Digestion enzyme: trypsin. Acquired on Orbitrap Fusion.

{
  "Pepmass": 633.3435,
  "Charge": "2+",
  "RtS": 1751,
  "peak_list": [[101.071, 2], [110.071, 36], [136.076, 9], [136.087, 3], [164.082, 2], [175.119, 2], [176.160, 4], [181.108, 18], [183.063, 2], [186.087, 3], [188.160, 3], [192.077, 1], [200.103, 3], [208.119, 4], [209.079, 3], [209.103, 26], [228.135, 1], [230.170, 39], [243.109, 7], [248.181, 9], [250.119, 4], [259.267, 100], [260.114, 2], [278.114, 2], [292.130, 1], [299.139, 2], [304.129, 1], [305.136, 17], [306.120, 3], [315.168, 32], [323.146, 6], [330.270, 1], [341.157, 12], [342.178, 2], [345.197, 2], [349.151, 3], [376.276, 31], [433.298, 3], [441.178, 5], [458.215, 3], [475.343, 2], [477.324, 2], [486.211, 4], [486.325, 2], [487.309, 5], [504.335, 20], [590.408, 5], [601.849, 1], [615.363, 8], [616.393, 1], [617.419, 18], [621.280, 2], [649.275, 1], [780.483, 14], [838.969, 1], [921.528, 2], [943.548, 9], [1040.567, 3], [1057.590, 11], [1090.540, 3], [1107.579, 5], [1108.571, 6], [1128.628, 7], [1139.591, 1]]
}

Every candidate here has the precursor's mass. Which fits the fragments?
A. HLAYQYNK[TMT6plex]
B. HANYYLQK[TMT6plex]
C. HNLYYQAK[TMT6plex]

The answer is HANYYLQK[TMT6plex], option B. Series b and y, matched ions: 2 for A, 11 for B and 2 for C.

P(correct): 99%
Marked peaks:
m/z 230.170: whole tag
m/z 110.071: imm(H)
m/z 376.276: y1
m/z 209.103: b2
m/z 504.335: y2
m/z 181.108: a2
m/z 617.419: y3
m/z 305.136: b3-H2O
m/z 780.483: y4
m/z 1057.590: y6
m/z 943.548: y5
m/z 136.076: imm(Y)
m/z 1128.628: y7
m/z 323.146: b3
m/z 487.309: y2-NH3
m/z 441.178: internal-NYY
m/z 486.211: b4
m/z 250.119: internal-NY-CO
m/z 1040.567: y6-NH3
m/z 186.087: internal-AN
m/z 458.215: a4
m/z 349.151: internal-ANY
m/z 306.120: b3-NH3
m/z 278.114: internal-NY
m/z 486.325: y2-H2O
m/z 101.071: imm(Q)
m/z 621.280: a5
m/z 649.275: b5